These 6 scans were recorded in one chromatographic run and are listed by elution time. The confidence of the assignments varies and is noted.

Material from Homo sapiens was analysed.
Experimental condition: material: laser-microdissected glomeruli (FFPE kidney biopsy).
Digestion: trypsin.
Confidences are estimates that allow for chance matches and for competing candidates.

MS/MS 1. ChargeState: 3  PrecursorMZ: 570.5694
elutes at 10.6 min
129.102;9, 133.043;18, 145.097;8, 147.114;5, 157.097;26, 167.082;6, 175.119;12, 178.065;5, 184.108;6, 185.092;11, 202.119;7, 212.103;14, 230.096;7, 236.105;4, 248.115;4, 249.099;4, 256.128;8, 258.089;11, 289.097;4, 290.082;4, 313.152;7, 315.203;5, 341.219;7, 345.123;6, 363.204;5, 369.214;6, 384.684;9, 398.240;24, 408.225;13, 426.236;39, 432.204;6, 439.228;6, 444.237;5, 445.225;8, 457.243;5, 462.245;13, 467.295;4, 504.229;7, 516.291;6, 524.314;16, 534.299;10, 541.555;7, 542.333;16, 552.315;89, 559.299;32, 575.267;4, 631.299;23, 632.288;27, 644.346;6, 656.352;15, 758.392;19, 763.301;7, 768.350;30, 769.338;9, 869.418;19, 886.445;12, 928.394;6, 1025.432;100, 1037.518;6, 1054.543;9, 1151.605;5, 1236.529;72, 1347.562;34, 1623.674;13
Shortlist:
* SPC[Carbamidomethyl]Q[Deamidated]PNPC[Carbamidomethyl]HGAAPC[Carbamidomethyl]R - 85%
* SPC[Carbamidomethyl]QPN[Deamidated]PC[Carbamidomethyl]HGAAPC[Carbamidomethyl]R - 10%
Formula: C67H104N24O23S3; Source protein: Agrin (AGRN, O00468)
Peak identities for the leading candidate:
  133.043 immonium C(cam)
  157.097 a2
  167.082 b2-H2O
  175.119 y1
  185.092 b2
  345.123 b3
  384.684 y7++
  432.204 y3
  541.555 y14+++
  631.299 y6
  763.301 y13++
  768.350 y7
  928.394 y8
  1025.432 y9
  1236.529 y11

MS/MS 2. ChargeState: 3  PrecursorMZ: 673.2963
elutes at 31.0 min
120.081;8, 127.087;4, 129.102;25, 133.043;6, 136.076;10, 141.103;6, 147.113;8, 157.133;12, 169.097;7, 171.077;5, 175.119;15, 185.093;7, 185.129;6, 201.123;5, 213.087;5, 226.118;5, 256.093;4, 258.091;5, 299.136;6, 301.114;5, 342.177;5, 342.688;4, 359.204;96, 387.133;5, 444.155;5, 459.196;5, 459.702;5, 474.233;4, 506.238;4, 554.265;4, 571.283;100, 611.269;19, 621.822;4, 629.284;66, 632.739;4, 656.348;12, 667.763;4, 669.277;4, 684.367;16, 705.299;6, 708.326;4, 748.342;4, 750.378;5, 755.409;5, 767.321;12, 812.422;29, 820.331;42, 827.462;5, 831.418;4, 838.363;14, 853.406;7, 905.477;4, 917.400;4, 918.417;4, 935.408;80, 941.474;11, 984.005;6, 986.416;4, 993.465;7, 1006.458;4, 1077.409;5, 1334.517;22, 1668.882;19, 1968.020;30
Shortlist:
* KFDGPC[Carbamidomethyl]DPC[Carbamidomethyl]Q[Deamidated]GALPDPSR - 99%
Formula: C84H128N24O30S2; Source protein: Agrin (AGRN, O00468)
Peak identities:
  120.081 immonium F
  133.043 immonium C(cam)
  157.133 AL-CO internal
  175.119 y1
  185.093 PS internal
  185.129 AL internal
  213.087 DP internal
  258.091 PC[Carbamidomethyl] internal
  342.177 y3-NH3
  342.688 y6++
  359.204 y3
  387.133 PC[Carbamidomethyl]Q[Deamidated] internal
  444.155 PC[Carbamidomethyl]Q[Deamidated]G internal
  459.196 b8++
  459.702 b8++ iso1
  474.233 y4
  554.265 y5-NH3
  571.283 y5
  667.763 b12++
  684.367 y6
  705.299 b6
  755.409 y7
  812.422 y8
  820.331 b7
  917.400 b8
  941.474 y9
  1077.409 b9
  1334.517 b12

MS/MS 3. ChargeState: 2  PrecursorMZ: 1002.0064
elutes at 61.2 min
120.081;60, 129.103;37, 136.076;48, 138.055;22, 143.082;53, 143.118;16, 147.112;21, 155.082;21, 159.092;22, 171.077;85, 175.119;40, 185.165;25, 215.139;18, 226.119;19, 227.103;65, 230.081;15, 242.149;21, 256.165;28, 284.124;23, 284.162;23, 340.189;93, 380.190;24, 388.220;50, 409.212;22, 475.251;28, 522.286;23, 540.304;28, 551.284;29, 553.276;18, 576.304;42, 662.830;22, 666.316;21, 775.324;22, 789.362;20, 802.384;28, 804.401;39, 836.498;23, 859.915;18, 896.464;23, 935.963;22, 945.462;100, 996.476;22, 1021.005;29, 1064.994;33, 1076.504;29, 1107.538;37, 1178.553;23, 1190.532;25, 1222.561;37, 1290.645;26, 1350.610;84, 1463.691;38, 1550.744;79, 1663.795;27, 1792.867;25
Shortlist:
* IPEISIQDMTAQ[Deamidated]VTSPSGK - 95%
Formula: C85H143N21O32S; Source protein: Filamin-A (FLNA, P21333)
Peak identities:
  129.103 y1-H2O
  147.112 y1
  227.103 PE internal
  242.149 IQ internal
  340.189 b3
  388.220 y4
  475.251 y5
  522.286 b5-H2O
  540.304 b5
  576.304 y6
  804.401 y8
  896.464 b8
  945.462 y18++
  1107.538 y11
  1222.561 y12
  1350.610 y13
  1463.691 y14
  1550.744 y15
  1663.795 y16
  1792.867 y17

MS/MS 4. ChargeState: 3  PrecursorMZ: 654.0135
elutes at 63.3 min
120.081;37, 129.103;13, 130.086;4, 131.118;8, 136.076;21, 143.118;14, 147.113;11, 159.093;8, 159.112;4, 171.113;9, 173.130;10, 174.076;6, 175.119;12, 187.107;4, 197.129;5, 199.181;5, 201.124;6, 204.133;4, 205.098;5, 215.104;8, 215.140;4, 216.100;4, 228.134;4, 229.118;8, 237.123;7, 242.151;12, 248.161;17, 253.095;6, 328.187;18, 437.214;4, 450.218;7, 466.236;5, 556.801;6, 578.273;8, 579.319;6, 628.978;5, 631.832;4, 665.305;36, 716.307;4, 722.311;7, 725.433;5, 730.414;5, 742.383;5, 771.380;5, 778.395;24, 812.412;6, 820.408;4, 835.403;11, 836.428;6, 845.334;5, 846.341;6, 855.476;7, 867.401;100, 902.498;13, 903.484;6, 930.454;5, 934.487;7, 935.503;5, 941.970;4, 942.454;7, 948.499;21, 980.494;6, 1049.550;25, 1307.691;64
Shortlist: unidentified

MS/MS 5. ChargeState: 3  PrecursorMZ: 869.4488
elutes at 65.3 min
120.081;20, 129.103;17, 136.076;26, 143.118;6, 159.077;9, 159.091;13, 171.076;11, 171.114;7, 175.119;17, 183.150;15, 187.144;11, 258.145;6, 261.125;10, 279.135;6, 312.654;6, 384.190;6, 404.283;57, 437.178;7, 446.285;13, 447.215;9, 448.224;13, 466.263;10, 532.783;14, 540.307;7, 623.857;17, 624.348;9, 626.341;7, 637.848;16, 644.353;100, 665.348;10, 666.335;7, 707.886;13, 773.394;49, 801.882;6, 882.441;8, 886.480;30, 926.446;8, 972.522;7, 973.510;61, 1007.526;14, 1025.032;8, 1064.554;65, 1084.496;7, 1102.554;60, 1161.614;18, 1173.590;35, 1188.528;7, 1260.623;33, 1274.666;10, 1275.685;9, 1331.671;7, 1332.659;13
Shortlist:
* YPLPGHLASAGPLASAESLEPVSWR via the M+1 peak - 90%
Formula: C119H181N31O35; Source protein: Tensin-2 (TNS2, Q63HR2)
Peak identities:
  136.076 immonium Y
  159.077 AS internal
  159.091 immonium W
  175.119 y1
  261.125 b2
  448.224 y3
  532.783 b11++
  626.341 y5-H2O
  637.848 b13++
  644.353 y5
  665.348 b6
  666.335 y12++
  707.886 b15-H2O++
  773.394 y6
  886.480 y7
  973.510 y8
  1007.526 b10
  1064.554 b11
  1102.554 y9
  1161.614 b12
  1173.590 y10
  1260.623 y11
  1331.671 y12

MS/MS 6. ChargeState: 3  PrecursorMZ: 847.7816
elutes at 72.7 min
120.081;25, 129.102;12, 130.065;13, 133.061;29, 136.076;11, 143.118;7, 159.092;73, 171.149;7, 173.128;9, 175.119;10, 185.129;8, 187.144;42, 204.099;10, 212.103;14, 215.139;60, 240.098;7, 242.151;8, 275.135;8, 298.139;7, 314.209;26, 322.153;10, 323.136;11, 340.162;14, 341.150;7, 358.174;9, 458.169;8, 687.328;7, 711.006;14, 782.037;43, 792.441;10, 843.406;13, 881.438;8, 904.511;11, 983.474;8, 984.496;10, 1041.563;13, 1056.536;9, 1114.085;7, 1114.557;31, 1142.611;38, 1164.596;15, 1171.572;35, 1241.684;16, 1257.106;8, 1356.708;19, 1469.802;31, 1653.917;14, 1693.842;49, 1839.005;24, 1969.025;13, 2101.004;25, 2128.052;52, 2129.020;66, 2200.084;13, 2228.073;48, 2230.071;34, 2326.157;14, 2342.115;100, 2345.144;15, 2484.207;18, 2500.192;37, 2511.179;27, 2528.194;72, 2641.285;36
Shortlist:
* TLVVC[Carbamidomethyl]EGQ[Deamidated]ALLDVTHSELTVTVR - 65%
* TLVVC[Carbamidomethyl]EGQALLDVTHSELTVTVR via the M+1 peak - 20%
Source protein: Laminin subunit alpha-5 (LAMA5, O15230)
Peak identities for the leading candidate:
  175.119 y1
  187.144 a2
  215.139 b2
  314.209 b3
  904.511 y8
  1041.563 y9
  1056.536 y19-NH3++
  1114.557 y20++
  1142.611 y10
  1241.684 y11
  1356.708 y12
  1469.802 y13
  1653.917 y15
  1969.025 y18
  2129.020 y19